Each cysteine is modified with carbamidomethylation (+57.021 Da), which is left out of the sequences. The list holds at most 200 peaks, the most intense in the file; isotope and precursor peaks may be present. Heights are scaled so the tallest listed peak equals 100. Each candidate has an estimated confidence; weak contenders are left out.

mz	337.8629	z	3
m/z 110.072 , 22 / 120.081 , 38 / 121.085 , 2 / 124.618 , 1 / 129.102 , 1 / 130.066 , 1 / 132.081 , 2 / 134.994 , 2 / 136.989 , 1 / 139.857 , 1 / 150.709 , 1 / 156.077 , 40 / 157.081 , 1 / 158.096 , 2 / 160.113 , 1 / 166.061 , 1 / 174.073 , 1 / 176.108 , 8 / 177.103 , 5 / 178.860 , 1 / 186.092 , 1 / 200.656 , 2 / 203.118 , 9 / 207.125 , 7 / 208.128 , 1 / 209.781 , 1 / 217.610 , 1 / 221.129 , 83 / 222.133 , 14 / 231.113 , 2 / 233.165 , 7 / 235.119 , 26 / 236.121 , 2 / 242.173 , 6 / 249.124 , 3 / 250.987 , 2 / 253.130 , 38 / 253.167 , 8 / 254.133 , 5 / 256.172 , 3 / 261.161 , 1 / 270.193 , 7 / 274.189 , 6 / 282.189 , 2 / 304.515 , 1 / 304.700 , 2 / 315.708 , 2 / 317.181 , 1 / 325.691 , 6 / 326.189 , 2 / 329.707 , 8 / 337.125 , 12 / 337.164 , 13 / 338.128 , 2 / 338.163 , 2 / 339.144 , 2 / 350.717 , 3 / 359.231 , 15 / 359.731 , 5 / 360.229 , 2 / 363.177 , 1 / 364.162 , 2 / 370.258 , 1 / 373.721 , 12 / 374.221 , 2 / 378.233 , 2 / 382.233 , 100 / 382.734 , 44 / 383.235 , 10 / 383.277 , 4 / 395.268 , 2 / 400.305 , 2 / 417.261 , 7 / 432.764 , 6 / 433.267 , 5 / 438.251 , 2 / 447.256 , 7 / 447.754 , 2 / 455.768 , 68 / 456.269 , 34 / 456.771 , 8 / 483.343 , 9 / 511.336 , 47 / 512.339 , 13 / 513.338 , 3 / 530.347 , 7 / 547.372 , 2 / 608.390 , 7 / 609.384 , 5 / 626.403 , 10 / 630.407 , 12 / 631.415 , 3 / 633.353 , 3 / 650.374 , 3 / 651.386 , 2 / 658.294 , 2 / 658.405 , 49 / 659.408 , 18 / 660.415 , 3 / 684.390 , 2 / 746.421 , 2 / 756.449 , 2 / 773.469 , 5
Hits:
  TFLRLQPH | 99%
Precursor mass error: +0.7 ppm
Share of listed intensity explained: 69%
Precursor neutral mass: 1010.567 Da
Residues the ladder does not order: R4-Q6
Ions assigned: 110.072 Imm-H, 120.081 Imm-F, 121.085 Imm-F iso1, 156.077 y1, 157.081 y1 iso1, 221.129 a2, 222.133 a2 iso1, 231.113 b2-18, 233.165 internal FL-28, 235.119 y2-18, 236.121 y2-18 iso1, 249.124 b2, 253.130 y2, 254.133 y2 iso1, 261.161 internal FL, 270.193 internal LR, 317.181 y5-17(2+), 325.691 y5(2+), 363.177 y3-18, 364.162 y3-17, 373.721 y6-17(2+), 374.221 y6-17(2+) iso1, 382.233 y6(2+), 382.734 y6(2+) iso1, 383.235 y6(2+) iso2, 383.277 internal LRL, 417.261 internal FLR, 447.256 y7-17(2+), 447.754 y7-17(2+) iso1, 455.768 y7(2+), 456.269 y7(2+) iso1, 456.771 y7(2+) iso2, 511.336 internal LRLQ, 512.339 internal LRLQ iso1, 513.338 internal LRLQ iso2, 530.347 internal FLRL, 633.353 y5-17, 650.374 y5

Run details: The sample was prepared from Homo sapiens. The fragmentation method was HCD.